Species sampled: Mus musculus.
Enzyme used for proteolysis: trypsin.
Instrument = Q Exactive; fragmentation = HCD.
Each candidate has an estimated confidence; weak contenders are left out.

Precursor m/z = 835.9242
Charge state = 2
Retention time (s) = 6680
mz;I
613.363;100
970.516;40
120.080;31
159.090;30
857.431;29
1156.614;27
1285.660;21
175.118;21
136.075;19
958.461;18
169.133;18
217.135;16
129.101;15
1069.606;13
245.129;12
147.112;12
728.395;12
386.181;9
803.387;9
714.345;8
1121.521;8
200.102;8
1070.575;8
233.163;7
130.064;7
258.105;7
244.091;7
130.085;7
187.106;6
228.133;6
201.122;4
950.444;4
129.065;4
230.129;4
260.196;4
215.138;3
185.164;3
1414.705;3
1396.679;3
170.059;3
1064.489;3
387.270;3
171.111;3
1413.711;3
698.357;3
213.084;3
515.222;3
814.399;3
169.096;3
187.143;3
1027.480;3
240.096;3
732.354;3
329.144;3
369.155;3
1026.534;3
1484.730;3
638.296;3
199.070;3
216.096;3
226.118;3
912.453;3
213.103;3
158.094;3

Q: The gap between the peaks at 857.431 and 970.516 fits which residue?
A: Gap of 113.085 observed, consistent with residue mass 113.084 for leucine or isoleucine (L/I).

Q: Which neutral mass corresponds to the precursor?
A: 1669.834 Da, the result of (m/z minus 1.00728) times 2.

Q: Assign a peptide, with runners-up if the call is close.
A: WAQESVIEDPELVR (prob. 99%)

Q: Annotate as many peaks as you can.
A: W immonium 159.090, int(SV-H2O) 169.096, y1 175.118, int(SV) 187.106, int(AQ) 200.102, int(DP) 213.084, a2 230.129, int(QE-H2O) 240.096, int(QE) 258.105, int(AQE) 329.144, b3-NH3 369.155, b3 386.181, y3 387.270, b4 515.222, y5 613.363, y12-H2O^2+ 698.357, y6 728.395, b7 814.399, y7 857.431, y8 970.516, y10 1156.614, y11 1285.660, y12-NH3 1396.679, y12 1413.711, y12 M+1 1414.705

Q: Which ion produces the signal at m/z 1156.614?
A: At m/z 1156.614: y10, corresponding to the last 10 residues (SVIEDPELVR), charge 1+.

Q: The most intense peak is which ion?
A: The peak at m/z 613.363 is the ion y5, which here means the last 5 residues (PELVR), charge 1+.

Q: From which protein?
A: Ryanodine receptor 2 (Ryr2, E9Q401), residues 2068 to 2081.